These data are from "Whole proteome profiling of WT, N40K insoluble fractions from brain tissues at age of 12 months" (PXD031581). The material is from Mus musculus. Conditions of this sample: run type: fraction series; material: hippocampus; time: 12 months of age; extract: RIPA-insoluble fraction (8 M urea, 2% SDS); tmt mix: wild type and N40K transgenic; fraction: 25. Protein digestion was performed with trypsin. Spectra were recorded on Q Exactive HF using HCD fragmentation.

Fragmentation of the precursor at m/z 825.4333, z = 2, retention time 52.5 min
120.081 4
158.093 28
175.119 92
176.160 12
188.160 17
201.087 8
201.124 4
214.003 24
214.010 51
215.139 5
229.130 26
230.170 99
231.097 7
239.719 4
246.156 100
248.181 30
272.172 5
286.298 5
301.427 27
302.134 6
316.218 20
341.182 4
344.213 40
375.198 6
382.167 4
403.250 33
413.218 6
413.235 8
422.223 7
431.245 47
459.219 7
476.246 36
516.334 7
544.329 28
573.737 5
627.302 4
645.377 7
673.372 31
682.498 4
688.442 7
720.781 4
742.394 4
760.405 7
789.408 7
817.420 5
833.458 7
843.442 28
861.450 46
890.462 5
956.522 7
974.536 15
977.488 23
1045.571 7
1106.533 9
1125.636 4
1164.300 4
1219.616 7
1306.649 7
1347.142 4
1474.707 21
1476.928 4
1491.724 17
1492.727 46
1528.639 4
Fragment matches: 175.119 is y1 +R | 246.156 is y2 +A | 375.198 is y3 +E | 476.246 is y4 +T | 789.408 is y7 +LAE | 890.462 is y8 +T | 977.488 is y9 +S | 1106.533 is y10 +E | 1219.616 is y11 +L | 1306.649 is y12 +S | 344.213 is b1 +[+229.1629]-N | 431.245 is b2 +S | 544.329 is b3 +L | 673.372 is b4 +E | 760.405 is b5 +S | 861.450 is b6 +T | 974.536 is b7 +L | 1045.571 is b8 +A | 158.093 is y1-NH3 | 229.130 is y2-NH3 | 459.219 is y4-NH3 | 413.235 is b2-H2O | 742.394 is b5-H2O | 843.442 is b6-H2O | 956.522 is b7-H2O | 316.218 is a1 | 403.250 is a2 | 516.334 is a3 | 645.377 is a4 | 833.458 is a6 | 201.087 is internal AE | 201.124 is internal SL | 215.139 is internal TL | 231.097 is internal ET | 302.134 is internal AET | 230.170 is tag ion
Leading candidate: [+229.1629]-NSLESTLAETEAR
Probability correct: 99%
Modified residues: a TMT 6/10/11-plex tag on the N-terminus
Molecular formula: C65[13C]4H117N18[15N]O27
Calculated monoisotopic mass: 1648.8471 Da
Precursor error: +3.0 ppm
Explained intensity: 71%
Backbone bonds with an ion: 12 of 12
Protein match: Keratin, type I cuticular Ha6 (Krt36, B1AQ75)
Species: Mus musculus
Precursor neutral mass: 1648.852 Da
Order not fixed by the main ion series: none